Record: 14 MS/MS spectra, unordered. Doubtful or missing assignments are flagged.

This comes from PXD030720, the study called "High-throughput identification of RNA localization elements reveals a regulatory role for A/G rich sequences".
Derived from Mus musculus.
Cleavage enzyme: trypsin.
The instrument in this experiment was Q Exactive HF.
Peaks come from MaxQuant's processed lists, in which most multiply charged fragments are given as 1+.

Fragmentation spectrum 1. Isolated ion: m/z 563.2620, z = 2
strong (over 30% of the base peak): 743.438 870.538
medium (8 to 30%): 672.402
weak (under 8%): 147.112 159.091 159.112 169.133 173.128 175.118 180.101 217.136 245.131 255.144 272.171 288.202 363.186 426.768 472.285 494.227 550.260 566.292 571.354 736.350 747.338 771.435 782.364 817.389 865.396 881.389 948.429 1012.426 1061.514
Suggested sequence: LM(+15.99)EEIMSEK (prob. 0.75) or LMEEIM(+15.99)SEK (prob. 0.15)
The site of the modification is ambiguous.
Neutral mass: 1124.509 Da
Fragment matches, assuming the first: y(1) at 147.112, y(3) at 363.186, y(4) at 494.227, y(6) at 736.350, y(7) at 865.396, y(8)-CH4SO at 948.429, y(8) at 1012.426

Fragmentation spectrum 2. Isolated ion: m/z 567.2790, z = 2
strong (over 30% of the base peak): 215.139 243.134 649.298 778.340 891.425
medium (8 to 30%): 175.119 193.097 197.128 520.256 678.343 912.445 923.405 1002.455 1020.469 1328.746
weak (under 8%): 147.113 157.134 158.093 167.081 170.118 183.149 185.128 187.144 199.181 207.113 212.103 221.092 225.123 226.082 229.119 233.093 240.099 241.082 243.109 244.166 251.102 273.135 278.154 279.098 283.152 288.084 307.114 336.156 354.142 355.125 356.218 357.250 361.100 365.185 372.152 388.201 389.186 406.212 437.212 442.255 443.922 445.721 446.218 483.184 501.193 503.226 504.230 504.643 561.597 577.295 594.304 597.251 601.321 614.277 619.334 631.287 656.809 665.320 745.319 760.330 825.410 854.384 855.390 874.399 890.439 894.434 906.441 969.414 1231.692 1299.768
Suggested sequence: LELEENQMK (prob. 0.99)
Molecular formula: C47H80N12O18S
Calculated monoisotopic mass: 1132.5434 Da
Cleavages seen: 8 of 8
Neutral mass: 1132.543 Da
Residues whose order the peaks leave open: none
Fragment matches: y(1) at 147.113, a(2) at 215.139, b(2)-H2O at 225.123, int(NQ) at 243.109, b(2) at 243.134, y(2) at 278.154, int(ENQ-H2O) at 354.142, b(3) at 356.218, int(ENQ) at 372.152, y(3)-H2O at 388.201, y(3)-NH3 at 389.186, y(3) at 406.212, y(7)-H2O(2+) at 437.212, y(7)(2+) at 446.218, int(EENQ) at 501.193, y(4)-NH3 at 503.226, y(4) at 520.256, y(5)-H2O at 631.287, y(5) at 649.298, y(6)-H2O at 760.330, y(6) at 778.340, y(7)-NH3 at 874.399, y(7) at 891.425, y(8)-H2O at 1002.455, y(8) at 1020.469

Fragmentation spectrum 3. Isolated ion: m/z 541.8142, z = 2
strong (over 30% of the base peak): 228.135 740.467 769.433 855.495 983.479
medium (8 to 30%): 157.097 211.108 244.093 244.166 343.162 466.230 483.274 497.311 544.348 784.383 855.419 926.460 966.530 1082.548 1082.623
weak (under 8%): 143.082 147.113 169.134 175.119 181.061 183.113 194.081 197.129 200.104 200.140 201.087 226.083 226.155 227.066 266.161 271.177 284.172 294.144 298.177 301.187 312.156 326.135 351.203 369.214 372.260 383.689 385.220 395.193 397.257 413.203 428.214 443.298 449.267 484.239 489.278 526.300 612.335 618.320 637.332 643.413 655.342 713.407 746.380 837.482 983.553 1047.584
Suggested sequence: VQDPVTAKPK (prob. 0.99)
Molecular formula: C48H83N13O15
Calculated monoisotopic mass: 1081.6132 Da
Cleavages seen: 9 of 9
Neutral mass: 1081.614 Da
Residues whose order the peaks leave open: none
Fragment matches: y(1) at 147.113, int(PV-CO) at 169.134, int(PV) at 197.129, a(2) at 200.140, b(2)-NH3 at 211.108, y(2)-H2O at 226.155, b(2) at 228.135, int(QD) at 244.093, y(2) at 244.166, int(PVT) at 298.177, int(TAK) at 301.187, int(DPV) at 312.156, b(3)-NH3 at 326.135, b(3) at 343.162, int(PVTA) at 369.214, y(3) at 372.260, int(DPVT) at 413.203, y(4) at 443.298, y(9)-H2O(2+) at 483.274, int(PVTAK) at 497.311, y(5) at 544.348, y(6) at 643.413, y(7) at 740.467, y(8)-H2O at 837.482, y(8) at 855.495, y(9)-NH3 at 966.530, y(9) at 983.553, p at 1082.623

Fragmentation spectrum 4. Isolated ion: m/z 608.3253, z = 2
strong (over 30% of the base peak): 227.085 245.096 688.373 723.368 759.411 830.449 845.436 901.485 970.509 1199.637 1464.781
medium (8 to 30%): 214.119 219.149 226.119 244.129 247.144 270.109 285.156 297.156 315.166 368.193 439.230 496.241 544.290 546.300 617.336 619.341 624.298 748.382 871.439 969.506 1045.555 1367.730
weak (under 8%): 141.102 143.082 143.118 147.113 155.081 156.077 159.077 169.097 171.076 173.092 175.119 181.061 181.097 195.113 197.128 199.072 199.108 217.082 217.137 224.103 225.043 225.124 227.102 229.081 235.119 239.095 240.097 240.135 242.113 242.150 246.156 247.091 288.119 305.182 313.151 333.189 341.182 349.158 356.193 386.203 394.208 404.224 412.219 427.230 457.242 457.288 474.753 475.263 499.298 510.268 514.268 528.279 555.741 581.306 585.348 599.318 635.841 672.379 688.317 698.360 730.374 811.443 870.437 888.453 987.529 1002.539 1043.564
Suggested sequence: RHHPAGGLGSAR (prob. 0.90)
Molecular formula: C50H82N22O14
Calculated monoisotopic mass: 1214.6381 Da
Cleavages seen: 5 of 11
Neutral mass: 1214.636 Da
Residues whose order the peaks leave open: R1-P4, G6-G9
Fragment matches: y(1) at 175.119, y(2) at 246.156, y(3) at 333.189, b(4)-H2O at 510.268, b(4) at 528.279, b(5)-H2O at 581.306, b(5) at 599.318, y(7) at 617.336, y(8) at 688.373

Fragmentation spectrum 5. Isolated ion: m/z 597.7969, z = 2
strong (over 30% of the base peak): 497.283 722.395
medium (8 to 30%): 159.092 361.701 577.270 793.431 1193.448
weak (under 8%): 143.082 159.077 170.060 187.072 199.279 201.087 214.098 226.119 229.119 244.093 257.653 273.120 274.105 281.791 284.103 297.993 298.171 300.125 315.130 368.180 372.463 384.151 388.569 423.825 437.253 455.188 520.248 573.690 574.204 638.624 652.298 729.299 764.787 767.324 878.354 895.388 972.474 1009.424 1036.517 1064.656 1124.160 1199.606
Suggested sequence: SAGGEAPQPPGAR (prob. 0.90)
Molecular formula: C49H79N17O18
Calculated monoisotopic mass: 1193.5789 Da
Cleavages seen: 5 of 12
Neutral mass: 1193.579 Da
Residues whose order the peaks leave open: S1-A2, P7-Q8, P9-R13
Fragment matches: b(2) at 159.077, int(GE) at 187.072, int(EA) at 201.087, int(PQ) at 226.119, int(GGE) at 244.093, b(4) at 273.120, int(AGGE) at 315.130, y(7)(2+) at 361.701, b(5)-H2O at 384.151, b(6)-H2O at 455.188, y(5) at 497.283, y(7) at 722.395, y(8) at 793.431, y(11) at 1036.517

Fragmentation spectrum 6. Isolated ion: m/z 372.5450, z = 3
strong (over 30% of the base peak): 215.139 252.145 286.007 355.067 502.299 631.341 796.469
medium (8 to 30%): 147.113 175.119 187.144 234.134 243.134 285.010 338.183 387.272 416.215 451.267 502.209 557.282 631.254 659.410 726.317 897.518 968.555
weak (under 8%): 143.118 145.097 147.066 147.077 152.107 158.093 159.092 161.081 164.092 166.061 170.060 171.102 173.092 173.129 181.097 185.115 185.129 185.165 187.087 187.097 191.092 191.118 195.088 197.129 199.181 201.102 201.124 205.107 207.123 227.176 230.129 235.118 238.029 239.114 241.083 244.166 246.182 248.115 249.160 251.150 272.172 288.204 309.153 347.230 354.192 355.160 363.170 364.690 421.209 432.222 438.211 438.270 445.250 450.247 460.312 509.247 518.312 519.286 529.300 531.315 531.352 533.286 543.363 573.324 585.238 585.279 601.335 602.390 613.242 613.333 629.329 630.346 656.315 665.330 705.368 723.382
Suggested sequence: FATHGAALTVK (prob. 0.99)
Molecular formula: C51H82N14O14
Calculated monoisotopic mass: 1114.6135 Da
Cleavages seen: 10 of 10
Neutral mass: 1114.613 Da
Residues whose order the peaks leave open: none
Fragment matches: y(1) at 147.113, a(2) at 191.118, b(2)-H2O at 201.102, y(2) at 246.182, y(3) at 347.230, y(4) at 460.312, y(5) at 531.352, a(6) at 557.282, b(6) at 585.279, y(6) at 602.390, b(7) at 656.315, y(7) at 659.410, y(8) at 796.469, y(9) at 897.518, y(10) at 968.555

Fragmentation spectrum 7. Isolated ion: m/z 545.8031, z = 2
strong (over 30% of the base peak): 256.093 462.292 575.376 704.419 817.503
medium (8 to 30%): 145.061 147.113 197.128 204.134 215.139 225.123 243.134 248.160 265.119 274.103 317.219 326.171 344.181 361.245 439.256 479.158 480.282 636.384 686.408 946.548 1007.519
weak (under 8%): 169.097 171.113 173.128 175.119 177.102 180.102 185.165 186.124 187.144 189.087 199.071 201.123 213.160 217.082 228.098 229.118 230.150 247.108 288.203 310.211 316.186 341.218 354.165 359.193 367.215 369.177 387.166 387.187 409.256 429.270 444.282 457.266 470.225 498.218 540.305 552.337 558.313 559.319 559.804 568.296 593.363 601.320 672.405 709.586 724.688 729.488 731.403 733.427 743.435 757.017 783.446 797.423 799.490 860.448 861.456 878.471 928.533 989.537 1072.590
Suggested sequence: GSELEITLTK (prob. 0.99)
Molecular formula: C47H83N11O18
Calculated monoisotopic mass: 1089.5918 Da
Cleavages seen: 8 of 9
Neutral mass: 1089.592 Da
Residues whose order the peaks leave open: G1-S2
Fragment matches: b(2) at 145.061, y(1) at 147.113, int(IT-CO) at 187.144, int(SE-CO) at 189.087, int(IT-H2O) at 197.128, int(SE-H2O) at 199.071, int(IT) at 215.139, int(SE) at 217.082, int(EL-H2O) at 225.123, y(2)-H2O at 230.150, int(EL) at 243.134, y(2) at 248.160, b(3)-H2O at 256.093, b(3) at 274.103, int(TLT) at 316.186, int(EIT-H2O) at 326.171, int(EIT) at 344.181, a(4) at 359.193, y(3) at 361.245, b(4)-H2O at 369.177, b(4) at 387.187, y(7)(2+) at 409.256, int(ITLT) at 429.270, y(4)-H2O at 444.282, int(LEIT) at 457.266, y(4) at 462.292, b(5)-H2O at 498.218, y(5) at 575.376, y(6)-H2O at 686.408, y(6) at 704.419, y(7)-H2O at 799.490, y(7) at 817.503, y(8)-H2O at 928.533, y(8) at 946.548

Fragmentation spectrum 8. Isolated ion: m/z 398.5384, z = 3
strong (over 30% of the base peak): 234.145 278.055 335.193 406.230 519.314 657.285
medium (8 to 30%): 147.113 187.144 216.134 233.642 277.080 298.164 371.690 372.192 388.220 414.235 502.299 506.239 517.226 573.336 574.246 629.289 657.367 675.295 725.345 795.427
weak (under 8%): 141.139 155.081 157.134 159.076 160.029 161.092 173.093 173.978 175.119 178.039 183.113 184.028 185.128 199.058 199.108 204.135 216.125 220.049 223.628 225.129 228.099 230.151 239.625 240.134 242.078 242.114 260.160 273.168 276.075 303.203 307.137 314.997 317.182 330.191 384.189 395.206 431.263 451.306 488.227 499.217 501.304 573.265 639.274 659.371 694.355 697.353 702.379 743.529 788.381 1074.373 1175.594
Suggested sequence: KEGSDGTLATSK (prob. 0.99)
Molecular formula: C48H84N14O21
Calculated monoisotopic mass: 1192.5935 Da
Cleavages seen: 7 of 11
Neutral mass: 1192.593 Da
Residues whose order the peaks leave open: K1-D5
Fragment matches: y(1) at 147.113, int(AT-H2O) at 155.081, int(LA-CO) at 157.134, int(GT) at 159.076, int(AT) at 173.093, int(LA) at 185.128, y(2)-H2O at 216.134, a(2) at 230.151, y(2) at 234.145, b(2)-H2O at 240.134, y(5)(2+) at 260.160, y(3)-H2O at 317.182, y(7)-H2O(2+) at 330.191, y(3) at 335.193, b(4)-H2O at 384.189, y(4)-H2O at 388.220, y(4) at 406.230, b(5)-H2O at 499.217, y(5)-H2O at 501.304, b(5) at 517.226, y(5) at 519.314, b(6) at 574.246, b(7)-H2O at 657.285, y(7)-H2O at 659.371, b(7) at 675.295, b(8) at 788.381

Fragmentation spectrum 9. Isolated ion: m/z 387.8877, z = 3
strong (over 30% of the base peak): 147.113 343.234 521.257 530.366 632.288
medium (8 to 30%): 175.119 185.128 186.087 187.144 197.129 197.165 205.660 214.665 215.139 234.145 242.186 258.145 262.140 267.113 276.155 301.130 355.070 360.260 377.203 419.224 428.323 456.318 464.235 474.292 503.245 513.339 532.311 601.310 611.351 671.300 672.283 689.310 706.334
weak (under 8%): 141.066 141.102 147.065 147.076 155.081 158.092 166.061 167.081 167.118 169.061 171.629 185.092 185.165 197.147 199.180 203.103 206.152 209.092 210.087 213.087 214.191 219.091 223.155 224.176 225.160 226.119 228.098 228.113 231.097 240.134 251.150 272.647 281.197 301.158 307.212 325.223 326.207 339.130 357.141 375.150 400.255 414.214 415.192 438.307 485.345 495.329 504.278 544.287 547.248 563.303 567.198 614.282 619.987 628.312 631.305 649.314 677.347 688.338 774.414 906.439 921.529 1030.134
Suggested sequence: KITIGQGSTEK (prob. 0.99)
Molecular formula: C49H88N14O18
Calculated monoisotopic mass: 1160.6401 Da
Cleavages seen: 9 of 10
Neutral mass: 1160.641 Da
Residues whose order the peaks leave open: K1-I2
Fragment matches: y(1) at 147.113, int(GQ-CO) at 158.092, int(GQ) at 186.087, int(IT-CO) at 187.144, int(IT-H2O) at 197.129, int(TE-CO) at 203.103, int(TE-H2O) at 213.087, a(2) at 214.191, int(IT) at 215.139, b(2)-H2O at 224.176, b(2)-NH3 at 225.160, int(TE) at 231.097, b(2) at 242.186, y(2)-H2O at 258.145, y(2) at 276.155, b(3)-H2O at 325.223, b(3)-NH3 at 326.207, b(3) at 343.234, int(GSTE) at 375.150, y(3) at 377.203, a(4) at 428.323, b(4)-H2O at 438.307, b(4) at 456.318, y(4) at 464.235, a(5) at 485.345, b(5)-H2O at 495.329, y(5)-H2O at 503.245, b(5) at 513.339, y(5) at 521.257, y(6)-H2O at 631.305, y(6)-NH3 at 632.288, y(6) at 649.314, y(7)-NH3 at 689.310, y(7) at 706.334

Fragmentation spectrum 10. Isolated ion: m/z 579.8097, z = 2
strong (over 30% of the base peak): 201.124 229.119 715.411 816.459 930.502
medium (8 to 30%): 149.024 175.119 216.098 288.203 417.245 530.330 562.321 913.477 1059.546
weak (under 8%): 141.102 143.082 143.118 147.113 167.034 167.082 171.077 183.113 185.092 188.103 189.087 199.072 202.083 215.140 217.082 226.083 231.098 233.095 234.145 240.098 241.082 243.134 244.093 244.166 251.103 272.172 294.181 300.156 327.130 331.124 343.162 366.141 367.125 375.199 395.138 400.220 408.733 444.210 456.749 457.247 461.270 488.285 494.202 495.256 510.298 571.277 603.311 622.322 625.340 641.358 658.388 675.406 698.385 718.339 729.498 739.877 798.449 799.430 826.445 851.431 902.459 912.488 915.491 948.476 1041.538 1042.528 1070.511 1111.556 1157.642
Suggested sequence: VENTGQLEIR (prob. 0.99)
Molecular formula: C48H83N15O18
Calculated monoisotopic mass: 1157.6041 Da
Cleavages seen: 9 of 9
Neutral mass: 1157.605 Da
Residues whose order the peaks leave open: none
Fragment matches: y(1) at 175.119, int(NT-CO) at 188.103, a(2) at 201.124, int(LE-CO) at 215.140, int(NT) at 216.098, int(EN-H2O) at 226.083, b(2) at 229.119, int(LE) at 243.134, int(EN) at 244.093, y(2) at 288.203, b(3) at 343.162, y(3)-NH3 at 400.220, y(7)(2+) at 408.733, y(3) at 417.245, b(4) at 444.210, y(8)-H2O(2+) at 456.749, y(4) at 530.330, y(5)-NH3 at 641.358, y(5) at 658.388, y(6)-NH3 at 698.385, y(6) at 715.411, y(7)-H2O at 798.449, y(7)-NH3 at 799.430, y(7) at 816.459, y(8)-H2O at 912.488, y(8)-NH3 at 913.477, y(8) at 930.502, y(9)-H2O at 1041.538, y(9)-NH3 at 1042.528, y(9) at 1059.546

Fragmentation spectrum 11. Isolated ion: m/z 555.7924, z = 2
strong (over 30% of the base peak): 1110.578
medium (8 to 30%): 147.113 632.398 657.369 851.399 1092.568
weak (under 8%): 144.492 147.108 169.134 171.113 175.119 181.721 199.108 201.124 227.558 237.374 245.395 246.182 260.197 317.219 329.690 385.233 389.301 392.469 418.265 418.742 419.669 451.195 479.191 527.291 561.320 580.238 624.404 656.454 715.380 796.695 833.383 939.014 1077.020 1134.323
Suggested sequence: (-17.03)-QTEHTLTGLK (prob. 0.99)
Molecular formula: C48H79N13O17
Calculated monoisotopic mass: 1109.5717 Da
Cleavages seen: 7 of 9
Neutral mass: 1109.570 Da
Residues whose order the peaks leave open: Q1-E3
Fragment matches: y(1) at 147.113, y(2) at 260.197, y(3) at 317.219, y(7)(2+) at 385.233, y(4) at 418.265, a(4) at 451.195, b(4) at 479.191, b(5) at 580.238, y(6) at 632.398, b(8)-H2O at 833.383, b(8) at 851.399, p at 1110.578

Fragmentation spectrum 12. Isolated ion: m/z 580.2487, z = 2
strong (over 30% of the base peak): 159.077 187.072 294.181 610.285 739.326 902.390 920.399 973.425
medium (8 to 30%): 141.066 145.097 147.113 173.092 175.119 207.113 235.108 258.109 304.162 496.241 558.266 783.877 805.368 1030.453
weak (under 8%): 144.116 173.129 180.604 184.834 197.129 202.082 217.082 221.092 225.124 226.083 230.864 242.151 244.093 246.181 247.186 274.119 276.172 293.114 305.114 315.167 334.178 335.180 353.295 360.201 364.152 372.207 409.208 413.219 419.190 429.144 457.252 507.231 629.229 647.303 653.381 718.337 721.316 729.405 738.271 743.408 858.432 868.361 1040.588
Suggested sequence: GEAYENSDFK (prob. 0.99)
Molecular formula: C50H70N12O20
Calculated monoisotopic mass: 1158.4829 Da
Cleavages seen: 8 of 9
Neutral mass: 1158.483 Da
Residues whose order the peaks leave open: G1-E2
Fragment matches: y(1) at 147.113, a(2) at 159.077, b(2) at 187.072, int(NS) at 202.082, int(AY-CO) at 207.113, int(EN-H2O) at 226.083, int(AY) at 235.108, int(EN) at 244.093, b(3) at 258.109, y(2)-H2O at 276.172, int(YE) at 293.114, y(2) at 294.181, int(EAY) at 364.152, y(3) at 409.208, y(4) at 496.241, y(5) at 610.285, y(6)-H2O at 721.316, y(6) at 739.326, y(7) at 902.390, y(8) at 973.425

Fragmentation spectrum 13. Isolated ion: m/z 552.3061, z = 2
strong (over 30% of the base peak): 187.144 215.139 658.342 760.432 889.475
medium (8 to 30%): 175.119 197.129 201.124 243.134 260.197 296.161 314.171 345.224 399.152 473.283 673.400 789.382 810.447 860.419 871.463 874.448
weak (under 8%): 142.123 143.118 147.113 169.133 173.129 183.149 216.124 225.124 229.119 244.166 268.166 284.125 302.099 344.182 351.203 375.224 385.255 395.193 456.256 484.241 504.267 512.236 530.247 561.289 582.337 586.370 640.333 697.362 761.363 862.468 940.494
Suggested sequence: TLESSIQGLR (prob. 0.99)
Molecular formula: C46H82N14O17
Calculated monoisotopic mass: 1102.5982 Da
Cleavages seen: 7 of 9
Neutral mass: 1102.598 Da
Residues whose order the peaks leave open: T1-L2, G8-L9
Fragment matches: int(SI-CO) at 173.129, y(1) at 175.119, a(2) at 187.144, b(2)-H2O at 197.129, int(SI) at 201.124, b(2) at 215.139, int(LE-H2O) at 225.124, int(LE) at 243.134, b(3) at 344.182, y(3) at 345.224, y(4)-NH3 at 456.256, y(4) at 473.283, y(5) at 586.370, y(6) at 673.400, y(7) at 760.432, y(8)-H2O at 871.463, y(8) at 889.475

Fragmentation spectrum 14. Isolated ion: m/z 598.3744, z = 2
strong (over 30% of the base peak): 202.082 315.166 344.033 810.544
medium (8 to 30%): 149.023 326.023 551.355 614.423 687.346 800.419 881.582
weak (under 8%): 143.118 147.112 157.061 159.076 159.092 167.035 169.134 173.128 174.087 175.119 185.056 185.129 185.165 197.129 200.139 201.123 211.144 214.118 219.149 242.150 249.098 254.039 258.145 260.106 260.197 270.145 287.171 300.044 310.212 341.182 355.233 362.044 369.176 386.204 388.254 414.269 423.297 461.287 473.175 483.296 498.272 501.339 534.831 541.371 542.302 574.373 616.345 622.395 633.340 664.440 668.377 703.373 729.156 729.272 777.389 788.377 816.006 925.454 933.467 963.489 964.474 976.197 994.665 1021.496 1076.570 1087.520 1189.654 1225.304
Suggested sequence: SNLAPVILQLK (prob. 0.99)
Molecular formula: C55H98N14O15
Calculated monoisotopic mass: 1194.7336 Da
Cleavages seen: 8 of 10
Neutral mass: 1194.734 Da
Residues whose order the peaks leave open: S1-N2, P5-V6
Fragment matches: y(1) at 147.112, int(PV-CO) at 169.134, a(2) at 174.087, b(2)-NH3 at 185.056, int(LA) at 185.129, int(PV) at 197.129, b(2) at 202.082, int(LQ) at 242.150, y(2) at 260.197, a(3) at 287.171, int(PVI) at 310.212, b(3) at 315.166, int(ILQ) at 355.233, b(4)-NH3 at 369.176, b(4) at 386.204, y(3) at 388.254, int(PVIL) at 423.297, y(4) at 501.339, int(PVILQ) at 551.355, y(5) at 614.423, int(PVILQL) at 664.440, y(7) at 810.544, y(8) at 881.582, y(9) at 994.665